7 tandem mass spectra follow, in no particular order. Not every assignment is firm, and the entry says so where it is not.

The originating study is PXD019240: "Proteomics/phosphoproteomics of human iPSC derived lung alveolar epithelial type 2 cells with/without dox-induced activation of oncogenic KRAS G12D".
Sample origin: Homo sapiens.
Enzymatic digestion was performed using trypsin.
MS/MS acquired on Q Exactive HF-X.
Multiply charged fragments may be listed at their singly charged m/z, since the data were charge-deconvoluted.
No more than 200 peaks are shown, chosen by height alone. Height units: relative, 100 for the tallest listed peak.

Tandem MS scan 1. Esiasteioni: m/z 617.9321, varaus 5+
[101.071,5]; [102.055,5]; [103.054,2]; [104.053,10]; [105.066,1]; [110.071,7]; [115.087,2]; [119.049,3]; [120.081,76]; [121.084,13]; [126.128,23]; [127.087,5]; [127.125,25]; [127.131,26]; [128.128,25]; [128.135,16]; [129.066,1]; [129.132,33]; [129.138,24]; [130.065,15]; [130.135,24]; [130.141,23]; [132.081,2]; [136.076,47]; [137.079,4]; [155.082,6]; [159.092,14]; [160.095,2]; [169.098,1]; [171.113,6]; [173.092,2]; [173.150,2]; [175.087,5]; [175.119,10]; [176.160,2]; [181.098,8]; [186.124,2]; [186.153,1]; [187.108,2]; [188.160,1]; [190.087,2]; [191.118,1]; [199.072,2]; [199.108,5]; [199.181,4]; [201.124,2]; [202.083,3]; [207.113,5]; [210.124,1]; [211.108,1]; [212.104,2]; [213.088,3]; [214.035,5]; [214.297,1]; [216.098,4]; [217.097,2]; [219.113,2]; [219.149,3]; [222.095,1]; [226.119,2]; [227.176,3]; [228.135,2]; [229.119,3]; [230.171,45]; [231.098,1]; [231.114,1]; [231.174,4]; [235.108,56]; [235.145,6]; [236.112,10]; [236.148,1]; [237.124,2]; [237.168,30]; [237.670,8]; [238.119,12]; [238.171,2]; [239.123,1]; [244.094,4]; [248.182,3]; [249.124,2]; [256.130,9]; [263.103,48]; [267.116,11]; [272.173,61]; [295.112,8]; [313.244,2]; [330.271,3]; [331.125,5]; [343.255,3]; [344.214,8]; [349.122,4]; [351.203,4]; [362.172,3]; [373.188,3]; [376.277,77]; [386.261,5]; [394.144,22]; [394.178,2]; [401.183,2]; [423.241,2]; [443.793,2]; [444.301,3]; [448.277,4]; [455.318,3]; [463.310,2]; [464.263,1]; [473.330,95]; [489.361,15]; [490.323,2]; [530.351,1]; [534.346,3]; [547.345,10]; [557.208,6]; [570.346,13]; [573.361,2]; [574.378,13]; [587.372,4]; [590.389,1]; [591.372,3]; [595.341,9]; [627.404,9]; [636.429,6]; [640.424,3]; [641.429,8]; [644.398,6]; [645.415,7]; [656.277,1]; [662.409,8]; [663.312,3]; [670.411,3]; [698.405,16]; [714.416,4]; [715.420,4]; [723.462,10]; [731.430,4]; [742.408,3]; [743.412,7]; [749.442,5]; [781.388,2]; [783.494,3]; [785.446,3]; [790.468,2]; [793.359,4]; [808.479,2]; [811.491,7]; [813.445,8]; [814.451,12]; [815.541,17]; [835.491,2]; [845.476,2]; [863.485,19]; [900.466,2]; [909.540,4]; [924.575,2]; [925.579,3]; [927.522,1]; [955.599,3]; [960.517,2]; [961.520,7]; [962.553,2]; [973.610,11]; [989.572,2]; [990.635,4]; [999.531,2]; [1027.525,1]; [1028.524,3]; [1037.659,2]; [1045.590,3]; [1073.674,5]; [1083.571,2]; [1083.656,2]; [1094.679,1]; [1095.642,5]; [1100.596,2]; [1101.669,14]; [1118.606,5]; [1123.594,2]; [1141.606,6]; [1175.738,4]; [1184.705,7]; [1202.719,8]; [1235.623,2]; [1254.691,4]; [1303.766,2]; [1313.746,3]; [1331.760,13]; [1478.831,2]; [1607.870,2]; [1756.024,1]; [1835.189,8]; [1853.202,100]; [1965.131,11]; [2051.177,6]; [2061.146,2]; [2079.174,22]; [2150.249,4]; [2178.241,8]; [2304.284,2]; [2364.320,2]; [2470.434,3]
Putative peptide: unidentified

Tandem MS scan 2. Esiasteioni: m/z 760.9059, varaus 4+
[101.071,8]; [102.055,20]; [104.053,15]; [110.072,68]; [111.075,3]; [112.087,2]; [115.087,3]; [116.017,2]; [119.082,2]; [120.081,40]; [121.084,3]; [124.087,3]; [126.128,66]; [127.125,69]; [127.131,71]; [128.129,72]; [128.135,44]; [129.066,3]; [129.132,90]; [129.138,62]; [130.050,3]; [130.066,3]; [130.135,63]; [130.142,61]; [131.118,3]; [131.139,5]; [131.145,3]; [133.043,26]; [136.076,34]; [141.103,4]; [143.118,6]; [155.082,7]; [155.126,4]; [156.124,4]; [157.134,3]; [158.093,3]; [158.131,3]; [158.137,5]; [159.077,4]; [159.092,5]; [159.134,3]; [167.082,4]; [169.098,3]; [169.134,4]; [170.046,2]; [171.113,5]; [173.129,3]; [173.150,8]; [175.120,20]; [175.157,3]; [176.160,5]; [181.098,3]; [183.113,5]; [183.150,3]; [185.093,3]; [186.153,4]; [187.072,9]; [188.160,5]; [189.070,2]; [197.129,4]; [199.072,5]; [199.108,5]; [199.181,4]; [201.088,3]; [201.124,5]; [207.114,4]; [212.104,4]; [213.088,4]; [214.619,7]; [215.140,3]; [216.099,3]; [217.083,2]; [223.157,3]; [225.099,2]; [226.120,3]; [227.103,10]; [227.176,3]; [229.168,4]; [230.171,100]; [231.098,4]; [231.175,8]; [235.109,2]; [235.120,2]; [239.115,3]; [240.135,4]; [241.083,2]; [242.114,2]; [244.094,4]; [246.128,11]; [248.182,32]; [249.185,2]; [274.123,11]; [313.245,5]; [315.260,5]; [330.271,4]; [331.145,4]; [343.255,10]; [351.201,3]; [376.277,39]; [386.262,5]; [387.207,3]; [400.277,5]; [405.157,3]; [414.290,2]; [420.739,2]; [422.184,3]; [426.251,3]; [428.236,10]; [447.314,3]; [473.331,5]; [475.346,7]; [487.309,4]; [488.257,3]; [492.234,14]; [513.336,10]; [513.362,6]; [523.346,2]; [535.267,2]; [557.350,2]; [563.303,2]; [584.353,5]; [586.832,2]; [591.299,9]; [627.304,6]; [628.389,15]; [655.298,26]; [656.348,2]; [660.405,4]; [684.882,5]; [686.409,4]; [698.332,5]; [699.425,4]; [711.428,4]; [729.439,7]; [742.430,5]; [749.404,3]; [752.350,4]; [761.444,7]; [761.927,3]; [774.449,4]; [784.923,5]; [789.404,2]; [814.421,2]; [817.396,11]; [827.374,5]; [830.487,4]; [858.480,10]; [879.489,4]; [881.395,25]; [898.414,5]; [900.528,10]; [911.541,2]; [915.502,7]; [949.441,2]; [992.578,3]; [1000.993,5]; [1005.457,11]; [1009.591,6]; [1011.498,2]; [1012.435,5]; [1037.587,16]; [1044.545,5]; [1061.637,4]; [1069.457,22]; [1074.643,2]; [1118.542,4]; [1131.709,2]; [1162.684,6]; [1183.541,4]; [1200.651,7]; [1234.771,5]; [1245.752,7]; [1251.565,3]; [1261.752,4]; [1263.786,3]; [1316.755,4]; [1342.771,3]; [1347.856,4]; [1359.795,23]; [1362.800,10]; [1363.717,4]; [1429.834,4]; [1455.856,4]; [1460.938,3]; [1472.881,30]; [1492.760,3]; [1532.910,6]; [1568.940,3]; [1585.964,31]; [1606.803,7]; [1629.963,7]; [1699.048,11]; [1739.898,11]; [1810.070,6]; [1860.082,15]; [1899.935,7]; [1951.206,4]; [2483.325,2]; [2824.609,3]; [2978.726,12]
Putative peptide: (+229.16)-M(+15.99)DYPEMGLC(+57.02)IIINNK(+229.16)NFHK(+229.16)
Est. probability: 99%
Mass error: -0.3 ppm
Peak annotations: 230.17 is cleaved tag, 129.13 is reporter, 128.13 is reporter, 127.13 is reporter, 127.13 is reporter, 110.07 is Imm-H, 126.13 is reporter, 130.14 is reporter, 129.14 is reporter, 130.14 is reporter, 128.14 is reporter, 120.08 is Imm-F, 376.28 is y1, 136.08 is Imm-Y, 1585.96 is y9, 1472.88 is y8, 133.04 is Imm-C(cam), 655.30 is b3, 881.40 is b5, 1359.80 is y7, 1069.46 is b7, 102.06 is Imm-E, 104.05 is Imm-M, 492.23 is b2, 1699.05 is y10, 817.40 is b5-CH4SO, 1005.46 is b7-CH4SO, 428.24 is b2-CH4SO, 513.34 is y2, 591.30 is b3-CH4SO, 231.18 is cleaved tag iso1, 1245.75 is y6, 627.30 is a3, 1012.44 is b6, 131.14 is reporter, 331.15 is int(GLC(+57.02)), 660.41 is y3, 774.45 is y4, 752.35 is b4, 1455.86 is y8-NH3, 1118.54 is b8-CH4SO, 387.21 is int(LC(+57.02)I), 121.08 is Imm-F iso1, 1342.77 is y7-NH3, 131.15 is reporter, 1568.94 is y9-NH3, 111.08 is Imm-H iso1, 1131.71 is y5

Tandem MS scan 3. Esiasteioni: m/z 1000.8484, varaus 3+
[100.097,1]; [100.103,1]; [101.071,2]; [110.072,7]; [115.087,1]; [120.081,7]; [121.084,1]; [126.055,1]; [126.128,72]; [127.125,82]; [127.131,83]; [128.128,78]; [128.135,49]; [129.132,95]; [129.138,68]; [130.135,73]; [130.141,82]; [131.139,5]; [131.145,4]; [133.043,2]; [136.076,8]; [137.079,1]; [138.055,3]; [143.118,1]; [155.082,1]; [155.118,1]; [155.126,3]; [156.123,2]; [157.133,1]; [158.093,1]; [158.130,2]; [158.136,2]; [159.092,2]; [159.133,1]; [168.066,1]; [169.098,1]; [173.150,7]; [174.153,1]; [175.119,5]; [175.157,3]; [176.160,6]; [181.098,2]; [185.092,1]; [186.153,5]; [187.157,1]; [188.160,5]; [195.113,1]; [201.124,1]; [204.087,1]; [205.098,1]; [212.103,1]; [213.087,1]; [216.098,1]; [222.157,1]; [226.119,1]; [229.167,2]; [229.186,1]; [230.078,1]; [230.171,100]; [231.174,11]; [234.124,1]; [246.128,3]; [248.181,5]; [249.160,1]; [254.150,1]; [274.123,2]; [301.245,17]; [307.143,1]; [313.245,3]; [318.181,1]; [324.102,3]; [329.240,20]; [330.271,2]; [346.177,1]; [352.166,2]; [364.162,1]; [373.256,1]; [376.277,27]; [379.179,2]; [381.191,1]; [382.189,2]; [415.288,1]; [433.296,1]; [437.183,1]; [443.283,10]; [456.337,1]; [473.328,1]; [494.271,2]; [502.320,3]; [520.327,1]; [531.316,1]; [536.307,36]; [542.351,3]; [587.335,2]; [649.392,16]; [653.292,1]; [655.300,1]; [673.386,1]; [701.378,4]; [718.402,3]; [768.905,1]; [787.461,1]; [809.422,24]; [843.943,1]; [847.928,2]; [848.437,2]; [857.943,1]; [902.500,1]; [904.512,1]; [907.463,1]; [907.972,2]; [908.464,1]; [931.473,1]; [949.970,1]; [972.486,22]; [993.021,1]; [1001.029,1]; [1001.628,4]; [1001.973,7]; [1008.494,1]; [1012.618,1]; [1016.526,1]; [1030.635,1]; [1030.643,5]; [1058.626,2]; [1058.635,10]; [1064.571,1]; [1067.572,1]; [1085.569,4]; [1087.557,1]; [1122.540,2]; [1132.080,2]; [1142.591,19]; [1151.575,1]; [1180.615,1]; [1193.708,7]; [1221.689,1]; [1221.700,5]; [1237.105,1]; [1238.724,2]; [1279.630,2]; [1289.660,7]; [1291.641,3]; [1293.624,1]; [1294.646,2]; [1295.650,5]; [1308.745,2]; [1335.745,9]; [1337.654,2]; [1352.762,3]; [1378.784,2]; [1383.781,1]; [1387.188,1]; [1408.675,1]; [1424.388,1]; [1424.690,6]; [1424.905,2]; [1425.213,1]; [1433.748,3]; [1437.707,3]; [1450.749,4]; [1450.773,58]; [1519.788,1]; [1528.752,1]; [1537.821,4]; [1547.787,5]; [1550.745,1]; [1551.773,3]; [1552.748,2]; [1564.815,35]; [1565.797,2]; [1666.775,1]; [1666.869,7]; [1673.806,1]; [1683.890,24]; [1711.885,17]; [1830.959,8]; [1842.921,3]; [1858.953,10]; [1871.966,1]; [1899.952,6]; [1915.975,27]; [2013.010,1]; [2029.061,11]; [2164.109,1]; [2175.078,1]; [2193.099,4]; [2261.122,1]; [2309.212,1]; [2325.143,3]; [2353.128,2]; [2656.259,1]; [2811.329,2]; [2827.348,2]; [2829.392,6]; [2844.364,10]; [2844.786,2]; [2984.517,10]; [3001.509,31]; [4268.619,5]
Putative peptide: (+229.16)-VNSGNK(+229.16)YNDNFFGLYC(+57.02)IC(+57.02)K(+229.16)
Est. probability: 99%
Mass error: -0.3 ppm
Peak annotations: 230.17 is cleaved tag, 129.13 is reporter, 127.13 is reporter, 127.13 is reporter, 130.14 is reporter, 128.13 is reporter, 130.14 is reporter, 126.13 is reporter, 129.14 is reporter, 1450.77 is b9, 128.14 is reporter, 536.31 is y2, 1564.82 is b10, 1915.98 is b13, 376.28 is y1, 1683.89 is a11, 809.42 is y4, 972.49 is y5, 329.24 is b1, 1142.59 is y7, 1711.89 is b11, 301.25 is a1, 649.39 is y3, 2029.06 is b14, 231.17 is cleaved tag iso1, 1858.95 is b12, 443.28 is b2, 1058.64 is b6, 1335.75 is b8, 1830.96 is a12, 136.08 is Imm-Y, 1193.71 is a7, 1289.66 is y8, 120.08 is Imm-F, 1547.79 is b10-NH3, 1221.70 is b7, 131.14 is reporter, 1030.64 is a6, 131.15 is reporter, 1085.57 is y6, 701.38 is b5, 324.10 is int(YC(+57.02)), 1433.75 is b9-NH3, 246.13 is int(C(+57.02)I-CO), 502.32 is a3, 133.04 is Imm-C(cam), 274.12 is int(C(+57.02)I), 587.34 is b4, 1279.63 is y17^2+, 848.44 is b11-NH3^2+ iso1, 352.17 is int(FFG), 847.93 is b11-NH3^2+, 673.39 is a5, 230.08 is int(ND), 415.29 is a2, 437.18 is int(LYC(+57.02)), 2175.08 is b15-NH3, 318.18 is int(FGL), 949.97 is b13-NH3^2+, 1087.56 is b15-H2O^2+, 137.08 is Imm-Y iso1, 121.08 is Imm-F iso1, 205.10 is int(FG)

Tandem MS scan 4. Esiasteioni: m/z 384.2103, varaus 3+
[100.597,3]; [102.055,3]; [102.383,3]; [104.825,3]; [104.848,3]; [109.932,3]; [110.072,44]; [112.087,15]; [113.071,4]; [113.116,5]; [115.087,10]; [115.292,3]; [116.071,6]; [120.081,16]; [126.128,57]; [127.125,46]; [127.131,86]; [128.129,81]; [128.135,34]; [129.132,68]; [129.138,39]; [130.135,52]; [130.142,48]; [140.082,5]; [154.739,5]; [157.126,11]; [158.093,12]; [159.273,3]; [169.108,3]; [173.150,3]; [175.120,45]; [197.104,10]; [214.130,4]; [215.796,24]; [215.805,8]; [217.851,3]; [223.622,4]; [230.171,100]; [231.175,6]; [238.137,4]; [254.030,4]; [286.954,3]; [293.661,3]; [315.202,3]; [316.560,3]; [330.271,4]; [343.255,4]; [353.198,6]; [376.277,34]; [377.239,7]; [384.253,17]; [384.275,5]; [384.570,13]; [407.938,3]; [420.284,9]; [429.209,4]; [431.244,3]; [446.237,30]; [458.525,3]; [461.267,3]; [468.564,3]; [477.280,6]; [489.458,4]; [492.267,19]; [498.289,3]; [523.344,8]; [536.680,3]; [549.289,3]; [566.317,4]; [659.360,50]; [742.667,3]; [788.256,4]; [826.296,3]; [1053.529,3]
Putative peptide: (+229.16)-FDGRPSSR
Est. probability: 60%
Lower-ranked matches: something unlisted (40%)
Peak annotations: 230.17 is cleaved tag, 127.13 is reporter, 128.13 is reporter, 129.13 is reporter, 126.13 is reporter, 130.14 is reporter, 659.36 is y6, 130.14 is reporter, 127.13 is reporter, 175.12 is y1, 129.14 is reporter, 128.14 is reporter, 446.24 is y4, 492.27 is b2, 120.08 is Imm-F, 112.09 is Imm-R-NH3, 158.09 is y1-NH3, 377.24 is b1, 353.20 is b4^2+, 231.18 is cleaved tag iso1, 223.62 is y4^2+, 429.21 is y4-NH3, 549.29 is b3

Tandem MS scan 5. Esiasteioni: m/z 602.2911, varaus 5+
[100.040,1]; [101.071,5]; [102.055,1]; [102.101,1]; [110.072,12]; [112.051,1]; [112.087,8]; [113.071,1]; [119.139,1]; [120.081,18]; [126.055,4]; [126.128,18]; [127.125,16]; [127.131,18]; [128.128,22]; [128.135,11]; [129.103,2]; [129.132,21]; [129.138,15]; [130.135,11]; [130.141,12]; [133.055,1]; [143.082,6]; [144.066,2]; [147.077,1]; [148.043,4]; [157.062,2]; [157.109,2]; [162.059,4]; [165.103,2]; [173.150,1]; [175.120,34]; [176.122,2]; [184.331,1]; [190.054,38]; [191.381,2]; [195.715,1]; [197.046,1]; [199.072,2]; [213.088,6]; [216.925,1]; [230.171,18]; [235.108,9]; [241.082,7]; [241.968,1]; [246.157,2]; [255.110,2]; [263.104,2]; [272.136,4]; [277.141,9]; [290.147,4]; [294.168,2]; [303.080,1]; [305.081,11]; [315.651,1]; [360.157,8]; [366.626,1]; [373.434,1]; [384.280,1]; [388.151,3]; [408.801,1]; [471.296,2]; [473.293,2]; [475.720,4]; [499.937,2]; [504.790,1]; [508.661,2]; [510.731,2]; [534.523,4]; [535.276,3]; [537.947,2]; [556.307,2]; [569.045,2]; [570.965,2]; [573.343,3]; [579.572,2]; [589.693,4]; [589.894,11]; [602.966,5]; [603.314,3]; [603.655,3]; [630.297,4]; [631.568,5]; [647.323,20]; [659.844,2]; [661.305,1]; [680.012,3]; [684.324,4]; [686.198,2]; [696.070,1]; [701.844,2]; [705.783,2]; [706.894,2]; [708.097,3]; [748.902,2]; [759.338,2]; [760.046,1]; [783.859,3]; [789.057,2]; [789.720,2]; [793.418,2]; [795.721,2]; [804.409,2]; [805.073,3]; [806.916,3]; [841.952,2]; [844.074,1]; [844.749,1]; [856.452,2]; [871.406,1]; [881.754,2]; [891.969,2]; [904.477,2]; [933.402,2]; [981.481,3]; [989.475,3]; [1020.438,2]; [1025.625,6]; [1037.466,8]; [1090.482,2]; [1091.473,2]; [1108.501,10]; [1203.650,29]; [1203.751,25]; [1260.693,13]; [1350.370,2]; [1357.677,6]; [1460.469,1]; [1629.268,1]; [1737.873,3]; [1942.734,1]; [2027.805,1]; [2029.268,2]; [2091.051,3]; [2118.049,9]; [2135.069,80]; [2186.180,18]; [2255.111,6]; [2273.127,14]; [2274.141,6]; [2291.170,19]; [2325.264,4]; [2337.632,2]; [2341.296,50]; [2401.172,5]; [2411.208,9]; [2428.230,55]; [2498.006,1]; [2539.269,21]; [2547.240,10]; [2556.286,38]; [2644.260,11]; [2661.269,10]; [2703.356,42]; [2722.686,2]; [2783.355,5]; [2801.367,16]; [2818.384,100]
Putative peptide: (+42.01)-M(+15.99)DFQHRPGGK(+229.16)TGSGGVASSSESNRDR
Est. probability: 99%
Mass error: +0.9 ppm
Peak annotations: 2818.38 is y25, 2135.07 is y20, 2428.23 is y22, 2703.36 is y24, 2556.29 is y23, 190.05 is b1, 175.12 is y1, 128.13 is reporter, 129.13 is reporter, 2539.27 is y23-NH3, 647.32 is y5, 2291.17 is y21, 120.08 is Imm-F, 127.13 is reporter, 230.17 is cleaved tag, 126.13 is reporter, 127.13 is reporter, 2801.37 is y25-NH3, 129.14 is reporter, 130.14 is reporter, 110.07 is Imm-H, 130.14 is reporter, 128.14 is reporter, 305.08 is b2, 1108.50 is y10, 2118.05 is y20-NH3, 235.11 is int(DF-CO), 2411.21 is y22-NH3, 112.09 is Imm-R-NH3, 1037.47 is y9, 241.08 is b2-CH4SO, 101.07 is Imm-Q, 162.06 is a1, 290.15 is y2, 272.14 is y2-H2O, 630.30 is y5-NH3, 475.72 is y8^2+, 680.01 is y19^3+, 783.86 is y16^2+, 388.15 is b3-CH4SO, 759.34 is y6-NH3, 1020.44 is y9-NH3, 263.10 is int(DF), 294.17 is int(HR), 1091.47 is y10-NH3, 176.12 is y1 iso1, 157.11 is y1-H2O, 933.40 is y8-NH3, 1090.48 is y10-H2O, 661.31 is y13^2+, 315.65 is y5-NH3^2+, 102.06 is Imm-E

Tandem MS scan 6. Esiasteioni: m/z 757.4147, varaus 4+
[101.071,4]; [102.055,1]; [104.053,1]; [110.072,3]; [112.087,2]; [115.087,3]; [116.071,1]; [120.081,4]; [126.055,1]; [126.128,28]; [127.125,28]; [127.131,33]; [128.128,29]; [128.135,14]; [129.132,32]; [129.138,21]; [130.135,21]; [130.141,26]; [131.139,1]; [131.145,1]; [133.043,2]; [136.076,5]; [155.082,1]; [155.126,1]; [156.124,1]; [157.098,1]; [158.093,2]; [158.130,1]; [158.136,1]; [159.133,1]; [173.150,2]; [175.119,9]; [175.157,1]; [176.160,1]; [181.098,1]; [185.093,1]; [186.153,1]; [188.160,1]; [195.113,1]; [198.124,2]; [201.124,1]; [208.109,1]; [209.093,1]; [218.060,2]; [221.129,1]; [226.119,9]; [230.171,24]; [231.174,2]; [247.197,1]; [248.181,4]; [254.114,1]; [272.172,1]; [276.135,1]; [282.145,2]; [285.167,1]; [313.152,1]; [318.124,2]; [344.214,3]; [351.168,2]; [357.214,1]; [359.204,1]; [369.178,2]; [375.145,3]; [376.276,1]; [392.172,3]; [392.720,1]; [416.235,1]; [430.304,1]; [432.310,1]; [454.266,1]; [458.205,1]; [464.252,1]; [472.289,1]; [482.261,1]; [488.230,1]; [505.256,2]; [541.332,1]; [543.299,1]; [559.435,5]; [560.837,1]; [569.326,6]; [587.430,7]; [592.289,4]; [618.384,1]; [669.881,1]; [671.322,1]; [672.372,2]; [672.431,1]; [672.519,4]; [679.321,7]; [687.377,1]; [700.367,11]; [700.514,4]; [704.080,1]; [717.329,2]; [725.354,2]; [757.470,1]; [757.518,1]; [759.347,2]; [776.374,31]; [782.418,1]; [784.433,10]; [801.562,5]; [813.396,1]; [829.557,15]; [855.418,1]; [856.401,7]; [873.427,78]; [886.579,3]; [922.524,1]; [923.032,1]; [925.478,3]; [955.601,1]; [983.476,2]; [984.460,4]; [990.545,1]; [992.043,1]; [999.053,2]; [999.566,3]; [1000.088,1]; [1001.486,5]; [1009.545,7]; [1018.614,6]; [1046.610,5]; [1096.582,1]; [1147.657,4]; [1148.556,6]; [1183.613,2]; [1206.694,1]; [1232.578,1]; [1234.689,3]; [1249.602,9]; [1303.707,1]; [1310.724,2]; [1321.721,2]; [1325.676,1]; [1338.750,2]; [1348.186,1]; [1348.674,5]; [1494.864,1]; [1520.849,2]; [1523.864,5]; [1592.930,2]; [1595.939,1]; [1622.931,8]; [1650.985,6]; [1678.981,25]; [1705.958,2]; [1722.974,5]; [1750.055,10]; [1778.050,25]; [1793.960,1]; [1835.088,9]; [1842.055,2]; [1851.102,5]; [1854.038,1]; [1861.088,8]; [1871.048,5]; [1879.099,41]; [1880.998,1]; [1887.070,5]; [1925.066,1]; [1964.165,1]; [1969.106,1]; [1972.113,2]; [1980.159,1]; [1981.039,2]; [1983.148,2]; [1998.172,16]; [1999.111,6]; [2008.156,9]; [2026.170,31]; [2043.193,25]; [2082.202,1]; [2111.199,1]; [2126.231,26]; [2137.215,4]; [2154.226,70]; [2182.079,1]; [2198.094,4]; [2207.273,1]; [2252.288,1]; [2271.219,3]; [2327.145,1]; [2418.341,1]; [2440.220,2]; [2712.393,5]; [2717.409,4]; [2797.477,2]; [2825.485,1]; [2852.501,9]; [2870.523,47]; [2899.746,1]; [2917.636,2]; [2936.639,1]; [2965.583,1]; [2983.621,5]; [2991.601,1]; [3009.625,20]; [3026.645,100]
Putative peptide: (+229.16)-K(+229.16)LEGC(+57.02)TSSK(+229.16)VTFQPPSSIGC(+57.02)R
Est. probability: 99%
Mass error: -0.0 ppm
Peak annotations: 3026.65 is parent, 873.43 is y8, 2154.23 is b13, 1879.10 is b11, 127.13 is reporter, 129.13 is reporter, 776.37 is y7, 2026.17 is b12, 128.13 is reporter, 126.13 is reporter, 127.13 is reporter, 2126.23 is a13, 130.14 is reporter, 1678.98 is b9, 1778.05 is b10, 230.17 is cleaved tag, 129.14 is reporter, 130.14 is reporter, 1998.17 is a12, 829.56 is b3, 128.14 is reporter, 1750.06 is a10, 226.12 is int(QP), 2008.16 is b12-H2O, 175.12 is y1, 1249.60 is y11, 1861.09 is b11-H2O, 587.43 is b1, 856.40 is y8-NH3, 679.32 is y6, 1148.56 is y10, 1650.99 is a9, 1018.61 is a5, 1001.49 is y9, 1348.67 is y12, 1851.10 is a11, 559.44 is a1, 801.56 is a3, 1046.61 is b5, 984.46 is y9-NH3, 700.51 is b2, 101.07 is Imm-Q, 2198.09 is y18, 120.08 is Imm-F, 1147.66 is b6, 2137.22 is b13-NH3, 672.52 is a2, 592.29 is y5, 1234.69 is b7, 375.15 is y3-NH3, 392.17 is y3, 886.58 is b4, 1321.72 is b8, 198.12 is int(QP-CO), 2440.22 is y20, 1981.04 is y16, 505.26 is y4, 158.09 is y1-NH3, 218.06 is int(GC(+57.02)), 231.17 is cleaved tag iso1, 282.15 is int(PPS), 318.12 is y2-NH3, 369.18 is int(PPSS), 112.09 is Imm-R-NH3, 133.04 is Imm-C(cam), 983.48 is y9-H2O, 759.35 is y7-NH3, 2327.15 is y19, 185.09 is int(PS), 855.42 is y8-H2O, 102.06 is Imm-E, 131.14 is reporter, 195.11 is int(PP), 482.26 is int(PPSSI), 1232.58 is y11-NH3, 276.14 is int(FQ), 157.10 is int(PS-CO), 131.15 is reporter, 201.12 is int(VT), 1206.69 is a7, 1303.71 is b8-H2O, 2418.34 is b16-NH3, 488.23 is y4-NH3

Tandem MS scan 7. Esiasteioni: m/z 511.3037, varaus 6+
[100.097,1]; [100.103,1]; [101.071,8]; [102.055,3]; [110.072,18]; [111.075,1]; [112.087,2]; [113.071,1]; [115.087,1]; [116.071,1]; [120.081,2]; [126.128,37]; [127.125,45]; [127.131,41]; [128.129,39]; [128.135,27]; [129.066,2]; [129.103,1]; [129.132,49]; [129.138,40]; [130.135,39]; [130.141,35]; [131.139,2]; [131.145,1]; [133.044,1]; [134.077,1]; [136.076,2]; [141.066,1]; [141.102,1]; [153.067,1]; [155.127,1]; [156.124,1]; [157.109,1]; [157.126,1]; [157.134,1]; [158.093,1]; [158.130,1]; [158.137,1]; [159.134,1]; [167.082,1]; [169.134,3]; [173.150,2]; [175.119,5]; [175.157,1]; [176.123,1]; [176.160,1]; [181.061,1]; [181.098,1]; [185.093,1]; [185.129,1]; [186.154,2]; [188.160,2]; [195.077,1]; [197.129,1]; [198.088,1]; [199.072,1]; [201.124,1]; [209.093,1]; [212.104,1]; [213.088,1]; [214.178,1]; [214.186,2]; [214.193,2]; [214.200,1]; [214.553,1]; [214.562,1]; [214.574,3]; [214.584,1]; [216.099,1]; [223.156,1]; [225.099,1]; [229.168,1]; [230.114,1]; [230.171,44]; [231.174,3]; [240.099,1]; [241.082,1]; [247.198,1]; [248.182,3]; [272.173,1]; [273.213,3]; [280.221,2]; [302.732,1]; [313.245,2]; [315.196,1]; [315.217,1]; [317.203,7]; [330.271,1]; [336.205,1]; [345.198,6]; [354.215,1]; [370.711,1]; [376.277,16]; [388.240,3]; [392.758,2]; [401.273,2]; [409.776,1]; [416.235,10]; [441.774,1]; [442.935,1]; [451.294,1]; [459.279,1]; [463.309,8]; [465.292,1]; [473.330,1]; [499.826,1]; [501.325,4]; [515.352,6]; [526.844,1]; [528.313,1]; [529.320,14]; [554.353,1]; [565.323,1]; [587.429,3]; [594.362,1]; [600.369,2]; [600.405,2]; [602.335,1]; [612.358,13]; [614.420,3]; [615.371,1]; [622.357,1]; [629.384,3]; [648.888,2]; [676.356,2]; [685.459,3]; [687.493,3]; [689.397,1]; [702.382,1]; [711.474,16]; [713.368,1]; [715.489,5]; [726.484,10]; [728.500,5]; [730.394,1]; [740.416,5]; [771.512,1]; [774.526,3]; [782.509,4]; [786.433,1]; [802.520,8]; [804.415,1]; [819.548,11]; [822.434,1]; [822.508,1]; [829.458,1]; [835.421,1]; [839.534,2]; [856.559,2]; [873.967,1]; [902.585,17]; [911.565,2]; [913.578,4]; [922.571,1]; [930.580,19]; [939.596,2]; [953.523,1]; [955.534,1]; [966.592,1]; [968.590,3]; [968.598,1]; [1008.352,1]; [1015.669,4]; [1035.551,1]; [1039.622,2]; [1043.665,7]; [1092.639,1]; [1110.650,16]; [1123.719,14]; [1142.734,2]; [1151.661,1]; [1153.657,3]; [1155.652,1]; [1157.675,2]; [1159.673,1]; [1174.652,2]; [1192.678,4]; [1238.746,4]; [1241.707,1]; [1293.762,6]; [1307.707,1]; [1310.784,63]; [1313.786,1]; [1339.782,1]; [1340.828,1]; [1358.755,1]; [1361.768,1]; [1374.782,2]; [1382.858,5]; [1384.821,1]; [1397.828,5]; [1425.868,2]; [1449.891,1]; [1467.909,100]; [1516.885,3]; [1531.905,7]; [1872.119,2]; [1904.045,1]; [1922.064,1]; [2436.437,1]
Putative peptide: not identified